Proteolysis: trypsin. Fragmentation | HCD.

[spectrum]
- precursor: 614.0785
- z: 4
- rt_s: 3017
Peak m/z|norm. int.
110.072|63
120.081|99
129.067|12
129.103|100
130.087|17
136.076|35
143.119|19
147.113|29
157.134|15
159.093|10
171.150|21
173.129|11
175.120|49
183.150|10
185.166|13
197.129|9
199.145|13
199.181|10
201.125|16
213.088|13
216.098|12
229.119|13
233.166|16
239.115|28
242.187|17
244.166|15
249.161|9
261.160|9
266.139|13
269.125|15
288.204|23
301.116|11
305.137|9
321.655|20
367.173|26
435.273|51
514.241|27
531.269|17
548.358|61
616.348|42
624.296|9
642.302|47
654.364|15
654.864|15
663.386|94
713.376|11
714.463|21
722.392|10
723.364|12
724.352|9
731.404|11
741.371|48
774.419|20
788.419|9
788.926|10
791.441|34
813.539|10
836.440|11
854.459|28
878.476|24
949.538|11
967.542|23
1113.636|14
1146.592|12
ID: HTQFQVILKPDPGNSQDLFIR
Est. probability: 99%
PTMs: none
Chemical formula: C111H173N31O32
Error: -0.6 ppm
Explained intensity: 67%
Bond coverage: 16 of 20
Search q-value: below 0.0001
Observed mass: 2452.285 Da
What each peak is:
- imm. F, 120.081
- y5, 663.386
- imm. H, 110.072
- y4, 548.358
- y3, 435.273
- y1, 175.120
- b6, 741.371
- b5, 642.302
- y6, 791.441
- b2, 239.115
- b7, 854.459
- b4, 514.241
- b3, 367.173
- y7, 878.476
- y2, 288.204
- b8, 967.542
- b5 2+, 321.655
- y6-NH3, 774.419
- int(LK), 242.187
- int(DL-CO), 201.125
- int(LF-CO), 233.166
- b11 2+ M+1, 654.864
- int(PGN), 269.125
- b11 2+, 654.364
- int(DL), 229.119
- int(PD), 213.088
- int(SQ), 216.098
- y10, 1146.592
- b6-H2O, 723.364
- b13 2+, 731.404
- b7-H2O, 836.440
- b8-H2O, 949.538
- a6, 713.376
- b13-H2O 2+, 722.392
- b14 2+ M+1, 788.926
- b5-H2O, 624.296
- b14 2+, 788.419
- int(LF), 261.160